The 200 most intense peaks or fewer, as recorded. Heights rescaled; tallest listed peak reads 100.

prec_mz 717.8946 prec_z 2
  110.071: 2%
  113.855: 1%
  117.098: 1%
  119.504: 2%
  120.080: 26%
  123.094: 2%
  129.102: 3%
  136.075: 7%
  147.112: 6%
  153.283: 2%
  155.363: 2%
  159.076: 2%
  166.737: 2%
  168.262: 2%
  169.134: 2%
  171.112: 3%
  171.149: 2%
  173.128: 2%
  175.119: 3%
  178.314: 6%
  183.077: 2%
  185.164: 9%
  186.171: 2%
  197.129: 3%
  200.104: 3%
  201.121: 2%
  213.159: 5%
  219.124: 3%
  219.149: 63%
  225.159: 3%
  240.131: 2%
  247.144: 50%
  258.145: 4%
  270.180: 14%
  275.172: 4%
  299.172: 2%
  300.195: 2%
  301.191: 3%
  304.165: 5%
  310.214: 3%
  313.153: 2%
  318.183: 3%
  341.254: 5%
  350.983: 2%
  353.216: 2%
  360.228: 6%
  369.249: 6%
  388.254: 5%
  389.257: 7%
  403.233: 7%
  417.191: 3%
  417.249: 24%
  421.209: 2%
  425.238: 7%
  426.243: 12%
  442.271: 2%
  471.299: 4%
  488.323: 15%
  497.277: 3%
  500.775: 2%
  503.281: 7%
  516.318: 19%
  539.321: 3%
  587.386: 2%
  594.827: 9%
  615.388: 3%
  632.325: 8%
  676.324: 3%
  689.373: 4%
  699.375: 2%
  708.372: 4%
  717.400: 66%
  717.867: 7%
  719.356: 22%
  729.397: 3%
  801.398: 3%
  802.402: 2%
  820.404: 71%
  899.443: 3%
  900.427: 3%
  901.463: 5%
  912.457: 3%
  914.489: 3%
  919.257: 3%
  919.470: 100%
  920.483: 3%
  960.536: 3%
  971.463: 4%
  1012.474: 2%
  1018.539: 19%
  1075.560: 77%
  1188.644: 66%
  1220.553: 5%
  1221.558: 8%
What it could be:
1. FVLGVVTSEDLQK, probability 99%
Elemental formula: C65H107N15O21
Theoretical neutral mass: 1433.7766 Da
Precursor mass error: -1.4 ppm
Share of listed intensity explained: 69%
Cleavages seen: 10 of 12
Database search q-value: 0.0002
Neutral mass: 1433.775 Da
Stretches of unproven order: F1-V2, T7-S8
Ions assigned: 919.470 -> y8, 1075.560 -> y10, 820.404 -> y7, 1188.644 -> y11, 219.149 -> a2, 247.144 -> b2, 120.080 -> immonium F, 417.249 -> b4, 1018.539 -> y9, 516.318 -> b5, 488.323 -> a5, 270.180 -> int VLG, 185.164 -> int VL-CO, 594.827 -> y11(2+), 632.325 -> y5, 503.281 -> y4, 389.257 -> a4, 360.228 -> b3, 369.249 -> int VLGV, 147.112 -> y1, 213.159 -> int VL, 388.254 -> y3, 901.463 -> y8-H2O, 258.145 -> y2-NH3, 275.172 -> y2, 129.102 -> y1-H2O, 171.112 -> int LG, 914.489 -> b9-H2O, 615.388 -> b6, 173.128 -> int VT-CO, 201.121 -> int VT

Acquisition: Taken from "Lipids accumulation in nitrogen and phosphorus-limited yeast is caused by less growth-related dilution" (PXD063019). Species listed for the study: Yarrowia lipolytica and Rhodotorula toruloides. Conditions of this sample: strain: IFO0880; material: cells; method: label-free data-dependent acquisition, Orbitrap Fusion Lumos. Enzymatic digestion was performed using trypsin. MS2 fragmentation method: HCD.